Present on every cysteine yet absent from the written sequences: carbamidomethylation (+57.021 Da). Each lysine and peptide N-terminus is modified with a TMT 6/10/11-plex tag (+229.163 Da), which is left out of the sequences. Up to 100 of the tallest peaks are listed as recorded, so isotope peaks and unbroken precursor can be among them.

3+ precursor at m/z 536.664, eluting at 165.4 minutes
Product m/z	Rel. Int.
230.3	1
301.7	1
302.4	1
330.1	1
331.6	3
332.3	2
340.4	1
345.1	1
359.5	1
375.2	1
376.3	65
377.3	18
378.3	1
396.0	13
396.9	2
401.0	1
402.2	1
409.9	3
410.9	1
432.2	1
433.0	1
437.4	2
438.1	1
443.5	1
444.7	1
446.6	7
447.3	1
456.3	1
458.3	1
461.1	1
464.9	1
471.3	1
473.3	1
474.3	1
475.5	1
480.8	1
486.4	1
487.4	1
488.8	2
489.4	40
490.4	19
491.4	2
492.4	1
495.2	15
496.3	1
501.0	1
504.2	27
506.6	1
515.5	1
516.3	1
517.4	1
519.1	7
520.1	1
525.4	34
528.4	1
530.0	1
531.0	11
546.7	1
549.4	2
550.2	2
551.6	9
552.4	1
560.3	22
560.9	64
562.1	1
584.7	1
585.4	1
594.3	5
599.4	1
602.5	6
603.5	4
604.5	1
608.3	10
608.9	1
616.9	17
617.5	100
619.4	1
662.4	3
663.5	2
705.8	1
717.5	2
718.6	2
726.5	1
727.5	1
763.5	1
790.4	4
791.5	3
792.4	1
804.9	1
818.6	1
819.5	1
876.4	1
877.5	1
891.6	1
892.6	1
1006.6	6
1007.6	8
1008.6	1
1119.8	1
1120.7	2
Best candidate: ATFLQTDLLK [confident]
Modifications: only the fixed ones
Formula: C69[13C]8H128N14[15N]2O20
Calculated monoisotopic mass: 1606.9700 Da
Matched intensity: 45%
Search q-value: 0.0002
From protein: Zinc finger ZZ-type and EF-hand domain-containing protein 1 (ZZEF1, O43149)
Species: Homo sapiens
Residues the ladder does not order: A1-L4
Annotated peaks: 376.3 -> y(1); 489.4 -> y(2); 504.2 -> b(7)(2+); 560.3 -> b(8)(2+); 377.3 -> y(1) M+1; 616.9 -> b(9)(2+); 495.2 -> b(7)-H2O(2+) or b(7)-NH3(2+); 396.0 -> b(5)(2+); 608.3 -> b(9)-H2O(2+) or b(9)-NH3(2+); 551.6 -> b(8)-H2O(2+); 446.6 -> b(6)(2+); 1006.6 -> b(7); 602.5 -> y(3); 790.4 -> b(5); 409.9 -> y(5)(2+); 662.4 -> b(4); 717.5 -> y(4); 437.4 -> b(6)-H2O(2+)

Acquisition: The material is from Homo sapiens. Conditions of this sample: run type: fraction series; strain: Jurkat; material: cells; health: T-cell acute lymphoblastic leukemia cell line; time: 4 hours; tmt channels: vehicle (DMSO) x3, ALV1 1 µM, ALV2 1 µM; fraction: 22. Protein digestion was performed with trypsin. Fragmentation by CID; spectra measured on Orbitrap Fusion Lumos. Expect fragment mass errors of up to 0.5 m/z.